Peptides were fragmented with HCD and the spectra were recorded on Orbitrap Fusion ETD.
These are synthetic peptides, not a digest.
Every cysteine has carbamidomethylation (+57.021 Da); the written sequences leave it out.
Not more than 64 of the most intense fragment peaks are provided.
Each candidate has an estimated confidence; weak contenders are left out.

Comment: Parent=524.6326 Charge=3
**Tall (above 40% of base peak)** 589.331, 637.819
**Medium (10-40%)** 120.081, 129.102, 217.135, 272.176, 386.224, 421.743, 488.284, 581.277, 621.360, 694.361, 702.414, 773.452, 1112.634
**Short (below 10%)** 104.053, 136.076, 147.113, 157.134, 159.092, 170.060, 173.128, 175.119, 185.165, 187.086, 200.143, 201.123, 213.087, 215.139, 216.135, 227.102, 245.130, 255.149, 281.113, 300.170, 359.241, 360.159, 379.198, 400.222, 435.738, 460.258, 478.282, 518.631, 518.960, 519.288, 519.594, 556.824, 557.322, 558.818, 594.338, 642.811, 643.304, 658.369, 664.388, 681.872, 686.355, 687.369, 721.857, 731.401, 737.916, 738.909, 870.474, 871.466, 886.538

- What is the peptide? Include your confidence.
  PFSKPEIALTEALR
Confidence: firm

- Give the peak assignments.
  Imm-F 120.081 | y(1) 175.119 | a(2) 217.135 | b(2) 245.130 | y(3) 359.241 | b(7)^2 400.222 | b(8)^2 435.738 | b(4) 460.258 | y(4) 488.284 | precursor-H2O^3 518.631 | precursor-NH3^3 518.960 | precursor-NH3^3 isotope 519.288 | y(10)^2 556.824 | y(10)^2 isotope 557.322 | y(5) 589.331 | y(12)^2 664.388 | b(6) 686.355 | b(6) isotope 687.369 | y(6) 702.414 | y(13)^2 737.916 | y(7) 773.452 | b(8) 870.474 | b(8) isotope 871.466 | y(8) 886.538 | y(10) 1112.634

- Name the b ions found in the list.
  b2, b4, b6, b7 and b8.

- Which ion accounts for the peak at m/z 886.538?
  Ion y(8) is the peak at m/z 886.538: the last 8 residues (IALTEALR), charge 1+.

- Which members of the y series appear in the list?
  y1, y3, y4, y5, y6, y7, y8, y10, y12 and y13.

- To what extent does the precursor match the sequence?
  The m/z calculates to 524.6312, so the error is +2.6 ppm.